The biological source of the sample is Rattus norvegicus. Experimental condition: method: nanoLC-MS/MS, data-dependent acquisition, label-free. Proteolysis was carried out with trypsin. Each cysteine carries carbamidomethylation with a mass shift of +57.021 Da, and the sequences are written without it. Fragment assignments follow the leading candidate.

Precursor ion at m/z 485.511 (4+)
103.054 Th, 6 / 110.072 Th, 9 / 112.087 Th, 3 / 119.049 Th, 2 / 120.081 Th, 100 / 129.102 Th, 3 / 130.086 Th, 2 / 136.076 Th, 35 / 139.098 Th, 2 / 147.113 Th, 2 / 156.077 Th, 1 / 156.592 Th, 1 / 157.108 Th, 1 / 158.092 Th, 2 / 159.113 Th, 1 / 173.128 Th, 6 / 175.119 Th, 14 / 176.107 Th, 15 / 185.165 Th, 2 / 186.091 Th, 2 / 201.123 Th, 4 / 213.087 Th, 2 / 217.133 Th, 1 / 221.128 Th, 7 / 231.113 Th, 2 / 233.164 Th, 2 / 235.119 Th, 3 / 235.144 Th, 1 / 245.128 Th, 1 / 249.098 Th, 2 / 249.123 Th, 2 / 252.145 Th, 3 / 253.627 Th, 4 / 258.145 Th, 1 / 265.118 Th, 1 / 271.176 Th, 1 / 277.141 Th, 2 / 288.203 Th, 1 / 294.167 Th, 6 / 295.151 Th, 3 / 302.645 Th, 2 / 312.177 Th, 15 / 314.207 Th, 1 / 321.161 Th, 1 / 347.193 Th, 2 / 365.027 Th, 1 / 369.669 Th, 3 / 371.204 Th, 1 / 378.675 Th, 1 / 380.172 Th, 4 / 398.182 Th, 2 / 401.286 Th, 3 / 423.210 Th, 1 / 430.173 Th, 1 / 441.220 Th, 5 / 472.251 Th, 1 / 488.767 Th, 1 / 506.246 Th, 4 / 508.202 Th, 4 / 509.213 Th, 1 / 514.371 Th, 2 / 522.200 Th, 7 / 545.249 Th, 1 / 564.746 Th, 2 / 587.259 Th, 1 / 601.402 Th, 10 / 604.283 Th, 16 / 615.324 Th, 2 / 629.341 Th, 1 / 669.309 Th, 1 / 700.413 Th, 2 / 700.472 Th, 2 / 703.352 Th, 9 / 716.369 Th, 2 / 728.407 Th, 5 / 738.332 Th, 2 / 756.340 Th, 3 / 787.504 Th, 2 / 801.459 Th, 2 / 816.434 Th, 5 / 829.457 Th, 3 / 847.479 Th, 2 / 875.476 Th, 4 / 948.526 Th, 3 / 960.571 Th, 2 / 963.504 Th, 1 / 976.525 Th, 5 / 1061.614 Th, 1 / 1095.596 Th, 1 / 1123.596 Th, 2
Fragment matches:
- y1 +R, 175.119
- y2 +H, 312.177
- y2^2+, 156.592
- y3 +E, 441.220
- y4 +Y, 604.283
- y4^2+, 302.645
- y5 +V, 703.352
- y5^3+, 235.119
- y6 +L, 816.434
- y7 +F, 963.504
- b2 +FT, 249.123
- b6, 716.369
- b8 +FL, 976.525
- b8^2+, 488.767
- b9 +F, 1123.596
- y1-H2O, 157.108
- y1-NH3, 158.092
- y2-H2O, 294.167
- y2-NH3, 295.151
- y3-H2O, 423.210
- y4-NH3, 587.259
- b2-H2O, 231.113
- a2, 221.128
- a8, 948.526
- a9, 1095.596
- internal-TV-CO, 173.128
- internal-TV, 201.123
- internal-PF-CO, 217.133
- internal-PF, 245.128
- internal-VDR, 371.204
- internal-YEH, 430.173
- internal-TVDR, 472.251
- immonium H, 110.072
- immonium R-NH3, 112.087
- immonium F, 120.081
- immonium Y, 136.076
Suggested sequence: FTVDRPFLFLVYEHR (99%)
Molecular formula: C94H135N23O22
Monoisotopic mass: 1938.0152 Da
Intensity explained: 66%
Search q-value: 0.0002
Order taken from the database: F1-T2, V3-P6, F7-L8